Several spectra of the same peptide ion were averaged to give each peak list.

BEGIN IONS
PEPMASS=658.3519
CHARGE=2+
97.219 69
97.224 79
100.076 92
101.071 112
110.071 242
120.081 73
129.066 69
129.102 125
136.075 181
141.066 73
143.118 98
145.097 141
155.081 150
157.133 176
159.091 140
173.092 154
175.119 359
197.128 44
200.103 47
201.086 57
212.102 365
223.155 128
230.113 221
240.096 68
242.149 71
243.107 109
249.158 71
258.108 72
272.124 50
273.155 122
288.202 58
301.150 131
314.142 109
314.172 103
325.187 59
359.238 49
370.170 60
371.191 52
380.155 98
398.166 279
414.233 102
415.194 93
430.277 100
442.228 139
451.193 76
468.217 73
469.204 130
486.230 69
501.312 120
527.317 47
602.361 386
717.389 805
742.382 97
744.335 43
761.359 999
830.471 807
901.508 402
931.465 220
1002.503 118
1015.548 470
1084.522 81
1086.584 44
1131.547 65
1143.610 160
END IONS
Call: ATGANALDTAAAIR
How sure: 99%
Formula: C54H94N18O20
Matched intensity: 59%
Cleavages seen: 12 of 13
Residues the ladder does not order: A1-T2
Peak identities:
- 830.471: y8+
- 717.389: y7+
- 1015.548: y10+
- 901.508: y9+
- 602.361: y6+
- 212.102: b3-H2O+
- 175.119: y1+
- 398.166: b5-NH3+
- 230.113: b3+
- 1143.610: y12+
- 173.092: b2+
- 155.081: b2-H2O+
- 145.097: a2+
- 301.150: b4+
- 469.204: b6-NH3+
- 273.155: a4+
- 501.312: y5+
- 101.071: int. GA-CO
- 314.142: int. GANA
- 243.107: int. GAN
- 430.277: y4+
- 415.194: b5+
- 468.217: b6-H2O+
- 486.230: b6+
- 129.066: int. GA
- 288.202: y2+
- 359.238: y3+
- 1086.584: y11+

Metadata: The origin of the sample is Escherichia coli. The technique used to fragment the peptides was HCD.